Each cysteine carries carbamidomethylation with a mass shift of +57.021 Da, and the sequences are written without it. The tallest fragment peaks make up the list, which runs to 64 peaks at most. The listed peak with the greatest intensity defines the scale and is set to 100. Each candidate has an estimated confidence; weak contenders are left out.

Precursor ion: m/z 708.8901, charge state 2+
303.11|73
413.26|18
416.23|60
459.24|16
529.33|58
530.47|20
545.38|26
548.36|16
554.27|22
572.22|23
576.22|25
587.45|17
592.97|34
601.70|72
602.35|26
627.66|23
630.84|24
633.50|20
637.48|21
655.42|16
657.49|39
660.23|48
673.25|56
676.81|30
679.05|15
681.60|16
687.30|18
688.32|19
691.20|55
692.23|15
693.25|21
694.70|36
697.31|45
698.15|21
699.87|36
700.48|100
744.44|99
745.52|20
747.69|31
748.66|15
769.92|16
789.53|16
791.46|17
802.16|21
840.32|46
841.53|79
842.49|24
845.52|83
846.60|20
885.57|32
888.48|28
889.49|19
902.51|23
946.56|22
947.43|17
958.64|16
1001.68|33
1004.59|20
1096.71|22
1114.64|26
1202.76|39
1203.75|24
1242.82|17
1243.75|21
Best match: TIEDLTSQLLQR (0.99)
Modifications: none; Calculated monoisotopic mass: 1415.7620 Da; Mass error: +2.6 ppm; Intensity explained: 43%; Species: Trypanosoma brucei; Measured neutral mass: 1415.766 Da
Fragment ions:
mz,ion
744.44,y6+
845.52,y7+
303.11,y2+
416.23,y3+
529.33,y4+
673.25,b6+
1202.76,y10+
657.49,y5+
699.87,precursor-H2O++
1001.68,b9+
888.48,b8+
1114.64,b10+
1203.75,y10+ isotope
572.22,b5+
554.27,b5-H2O+
1096.71,b10-H2O+
530.47,y4+ isotope
745.52,y6+ isotope
846.60,y7+ isotope
889.49,b8+ isotope
1242.82,b11+
958.64,y8+
459.24,b4+
655.42,b6-H2O+

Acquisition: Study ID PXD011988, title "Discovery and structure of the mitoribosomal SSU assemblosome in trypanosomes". Species of origin: Trypanosoma brucei brucei TREU927. Sample details: strain: TREU927; material: affinity-purified mitoribosomal small subunit assembly intermediate. Cleaved with trypsin. Instrument = LTQ Orbitrap Elite. The fragment scans are low resolution (about ±0.5 m/z).